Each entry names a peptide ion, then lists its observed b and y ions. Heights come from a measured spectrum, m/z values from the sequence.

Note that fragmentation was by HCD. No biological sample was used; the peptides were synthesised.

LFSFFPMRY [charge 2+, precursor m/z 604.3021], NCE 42
(566.276, 100) y4
(947.444, 68) y7
(713.344, 46) y5
(261.160, 34) b2
(860.412, 20) y6
(338.182, 11) y2
(1094.513, 11) y8
(469.223, 10) y3
(283.641, 6) y4++
(348.192, 6) b3
(182.081, 2) y1
(739.381, 2) b6

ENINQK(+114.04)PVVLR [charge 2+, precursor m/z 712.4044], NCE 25
(583.393, 100) y5
(1067.632, 46) y8
(825.531, 35) y6
(244.093, 32) b2
(590.862, 25) y9++
(534.320, 22) y8++
(953.589, 22) y7
(288.203, 17) y2
(175.119, 16) y1
(841.416, 16) b6
(387.271, 13) y3
(357.177, 8) b3
(599.278, 8) b5
(1180.716, 7) y9
(477.298, 6) y7++
(471.220, 5) b4

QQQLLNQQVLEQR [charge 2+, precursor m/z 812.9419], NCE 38
(1014.533, 100) y8
(1127.617, 82) y9
(303.178, 79) y2
(257.124, 54) b2
(545.304, 44) y4
(1240.701, 44) y10
(175.119, 38) y1
(1368.759, 38) y11
(900.490, 36) y7
(432.220, 31) y3
(644.373, 30) y5
(772.431, 30) y6
(385.183, 23) b3
(498.267, 5) b4
(725.394, 2) b6

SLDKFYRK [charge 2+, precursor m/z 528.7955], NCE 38
(613.346, 100) y4
(856.468, 77) y6
(741.441, 44) y5
(201.123, 25) b2
(466.277, 24) y3
(147.113, 13) y1
(428.737, 12) y6++
(371.224, 10) y5++
(316.150, 6) b3
(303.214, 5) y2
(455.743, 4) b7++
(307.176, 3) y4++
(591.314, 3) b5

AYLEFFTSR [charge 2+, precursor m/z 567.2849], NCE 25
(899.462, 100) y7
(786.378, 88) y6
(235.108, 73) b2
(657.336, 66) y5
(510.267, 28) y4
(348.192, 22) b3
(363.199, 22) y3
(450.235, 17) y7++
(262.151, 12) y2
(531.766, 11) y8++
(175.119, 5) y1
(477.234, 5) b4

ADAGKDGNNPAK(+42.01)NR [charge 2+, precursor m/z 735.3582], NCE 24
(642.326, 100) y12++
(1027.492, 24) y9
(627.357, 20) y5
(912.465, 18) y8
(606.808, 11) y11++
(558.252, 10) b6
(843.359, 8) b9
(289.162, 7) y2
(443.225, 4) b5
(699.840, 4) y13++
(741.400, 4) y6
(459.267, 3) y3
(578.297, 3) y10++
(175.119, 2) y1
(729.316, 2) b8
(1011.449, 2) b11
(1181.555, 2) b12